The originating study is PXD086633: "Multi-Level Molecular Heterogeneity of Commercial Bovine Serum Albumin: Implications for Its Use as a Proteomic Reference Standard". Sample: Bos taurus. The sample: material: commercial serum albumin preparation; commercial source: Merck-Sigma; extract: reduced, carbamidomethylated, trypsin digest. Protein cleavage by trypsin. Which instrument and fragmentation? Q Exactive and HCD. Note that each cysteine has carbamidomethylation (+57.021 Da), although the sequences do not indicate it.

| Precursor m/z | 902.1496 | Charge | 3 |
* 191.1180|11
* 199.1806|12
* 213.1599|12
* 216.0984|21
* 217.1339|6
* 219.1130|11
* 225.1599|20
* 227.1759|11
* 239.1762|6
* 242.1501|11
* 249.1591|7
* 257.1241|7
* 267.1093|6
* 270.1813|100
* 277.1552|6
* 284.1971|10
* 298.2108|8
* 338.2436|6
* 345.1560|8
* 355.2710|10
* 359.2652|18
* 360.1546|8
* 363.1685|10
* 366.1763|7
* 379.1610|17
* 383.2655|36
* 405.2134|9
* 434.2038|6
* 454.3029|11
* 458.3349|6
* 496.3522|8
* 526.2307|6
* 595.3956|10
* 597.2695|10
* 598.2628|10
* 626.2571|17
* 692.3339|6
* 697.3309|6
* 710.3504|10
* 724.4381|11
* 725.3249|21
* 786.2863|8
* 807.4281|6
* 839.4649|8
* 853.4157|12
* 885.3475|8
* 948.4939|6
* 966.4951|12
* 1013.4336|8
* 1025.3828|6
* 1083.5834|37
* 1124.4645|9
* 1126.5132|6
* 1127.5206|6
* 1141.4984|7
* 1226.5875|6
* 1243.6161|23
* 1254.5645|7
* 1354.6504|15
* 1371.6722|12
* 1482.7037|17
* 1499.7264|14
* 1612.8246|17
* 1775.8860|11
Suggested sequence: GLVLIAFSQYLQQCPFDEHVKLV - 0.99
PTMs: only the fixed ones
Formula: C126H194N30O34S
Error: +6.5 ppm
Intensity explained: 74%
Backbone bonds with an ion: 14 of 22
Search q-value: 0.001
Source protein: Albumin (ALB, P02769)
Residues: 45-67
Taxon: Bos taurus
Precursor neutral mass: 2703.427 Da
Order taken from the database: G1-V3, A6-Q9, P15-F16, K21-V23
Fragment assignments: y3 = 359.27, y4 = 458.33, y5 = 595.40, y6 = 724.44, y7 = 839.46, y9 = 1083.58, y10 = 1243.62, y11 = 1371.67, y12 = 1499.73, y13 = 1612.82, y14 = 1775.89, b3 = 270.18, b4 = 383.27, b5 = 496.35, y2-H2O = 213.16, y10-NH3 = 1226.59, y11-NH3 = 1354.65, y12-NH3 = 1482.70, a4 = 355.27, int AF-CO = 191.12, int LI-CO = 199.18, int SQ = 216.10, int AF = 219.11, int LI = 227.18, int LQ = 242.15, int YL-CO = 249.16, int QQ = 257.12, int EH = 267.11, int YL = 277.16, int LIA = 298.21, int FSQ-H2O = 345.16, int PFD = 360.15, int FSQ = 363.17, int EHV = 366.18, int SQY = 379.16, int QYL = 405.21, int AFSQ = 434.20, int FSQY = 526.23, int PFDEH = 626.26, int PFDEHV = 725.32